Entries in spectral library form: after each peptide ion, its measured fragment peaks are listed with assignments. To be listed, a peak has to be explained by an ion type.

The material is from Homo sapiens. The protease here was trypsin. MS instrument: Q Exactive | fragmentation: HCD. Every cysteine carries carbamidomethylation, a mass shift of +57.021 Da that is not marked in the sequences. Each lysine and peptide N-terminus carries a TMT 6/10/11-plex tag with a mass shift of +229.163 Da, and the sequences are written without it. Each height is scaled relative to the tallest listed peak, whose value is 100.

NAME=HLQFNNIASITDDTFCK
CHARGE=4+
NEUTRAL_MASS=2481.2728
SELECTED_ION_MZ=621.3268
#m/z	relative abundance	ion
120.081	65	imm. F
133.043	7	imm. C(cam)
173.129	11	int SI-28
189.087	5	int TD-28
201.123	6	int SI
215.140	5	int IT
217.082	12	int TD
230.170	63	whole tag
262.118	5	int FN
268.657	8	y2^2+
304.690	22	b3^2+
314.099	5	int TDD-18
332.109	10	int TDD
339.235	6	a1
367.229	29	b1
376.162	6	int FNN
376.276	70	y1
378.223	10	b4^2+
435.245	22	b5^2+
480.313	25	b2
483.754	17	b6-17^2+
492.267	77	b6^2+
536.307	100	y2
548.809	25	b7^2+
584.328	5	b8^2+
608.373	34	b3
618.837	8	b9-18^2+
683.376	25	y3
755.441	10	b4
869.485	12	b5
983.526	20	b6
1096.609	6	b7
Estimated confidence: secure, 99%

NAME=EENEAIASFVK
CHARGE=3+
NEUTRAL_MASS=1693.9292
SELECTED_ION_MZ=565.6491
#m/z	relative abundance	ion
120.081	25	imm. F
157.133	2	int AI-28
185.129	2	int AI
207.113	9	int SF-28
230.170	42	whole tag
235.107	2	int SF
331.218	2	a1
359.212	11	b1
376.276	88	y1
460.261	3	a2
475.344	66	y2
488.255	15	b2
602.298	30	b3
622.412	19	y3
691.434	2	y4-18
703.346	21	a4
709.445	27	y4
731.341	87	b4
762.470	3	y5-18
774.382	11	a5
780.481	16	y5
802.378	100	b5
887.467	3	a6
915.464	10	b6
1055.516	8	b8-18
Estimated confidence: secure, 99%

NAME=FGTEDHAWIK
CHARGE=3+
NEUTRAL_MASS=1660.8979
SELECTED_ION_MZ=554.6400
#m/z	relative abundance	ion
120.081	28	imm. F
159.092	8	imm. W
230.170	100	whole tag
376.276	81	y1
377.239	10	b1
434.261	9	b2
449.717	5	b6-18^2+
458.722	26	b6^2+
489.360	39	y2
494.241	7	b7^2+
535.308	6	b3
664.351	12	b4
675.440	24	y3
746.478	14	y4
779.378	75	b5
Estimated confidence: secure, 99%